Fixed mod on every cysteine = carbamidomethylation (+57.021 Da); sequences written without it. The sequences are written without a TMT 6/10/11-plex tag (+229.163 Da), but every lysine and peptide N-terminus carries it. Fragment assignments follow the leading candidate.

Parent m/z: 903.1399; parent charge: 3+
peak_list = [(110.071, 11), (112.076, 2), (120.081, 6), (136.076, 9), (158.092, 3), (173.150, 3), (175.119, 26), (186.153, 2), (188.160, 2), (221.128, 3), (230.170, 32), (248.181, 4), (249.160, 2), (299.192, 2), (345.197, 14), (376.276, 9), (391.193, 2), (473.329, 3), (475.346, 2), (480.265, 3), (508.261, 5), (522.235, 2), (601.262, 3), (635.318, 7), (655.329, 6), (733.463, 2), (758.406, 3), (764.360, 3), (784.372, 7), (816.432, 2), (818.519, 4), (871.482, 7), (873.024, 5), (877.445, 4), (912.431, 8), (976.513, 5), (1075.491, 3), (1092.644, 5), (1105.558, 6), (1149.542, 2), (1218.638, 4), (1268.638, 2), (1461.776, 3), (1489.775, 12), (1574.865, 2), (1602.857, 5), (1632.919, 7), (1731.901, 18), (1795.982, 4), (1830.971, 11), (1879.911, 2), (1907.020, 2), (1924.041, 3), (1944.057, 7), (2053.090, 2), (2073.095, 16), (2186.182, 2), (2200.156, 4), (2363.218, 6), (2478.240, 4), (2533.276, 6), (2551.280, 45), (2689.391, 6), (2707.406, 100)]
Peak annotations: y1 at 175.12, y3 at 391.19, y4 at 522.24, y5 at 635.32, y6 at 764.36, y7 at 877.45, y8 at 976.51, y9 at 1105.56, y10 at 1218.64, y12 at 1632.92, y13 at 1795.98, y14 at 1924.04, y15 at 2053.09, y16 at 2200.16, y17 at 2363.22, b1 at 345.20, b2 at 508.26, b3 at 655.33, b4 at 784.37, b5 at 912.43, b6 at 1075.49, b8 at 1489.78, b9 at 1602.86, b10 at 1731.90, b11 at 1830.97, b12 at 1944.06, b13 at 2073.10, b14 at 2186.18, b17 at 2533.28, y1-NH3 at 158.09, y14-NH3 at 1907.02, a2 at 480.27, a8 at 1461.78, a9 at 1574.87, p at 2707.41, imm. F at 120.08, imm. Y at 136.08, cleaved tag at 230.17
Top candidate: DYFEQYGKIEVIEIMTDR
P(correct): 99%
Modifications: only the fixed ones
Theoretical neutral mass: 2706.3980 Da
Error: -0.1 ppm
Share of listed intensity explained: 72%
Cleavages seen: 15 of 17
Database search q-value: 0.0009

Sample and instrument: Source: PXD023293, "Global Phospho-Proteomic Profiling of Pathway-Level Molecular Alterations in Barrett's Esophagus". Sample organism: Homo sapiens. Experimental condition: material: esophageal biopsy; multiplexed: Barrett's esophagus, paired adjacent normal and non-Barrett's control biopsies. The peptides result from digestion with trypsin. The data come from Q Exactive HF-X. Processing: isotope clusters collapsed and converted to charge 1; other peaks left as measured.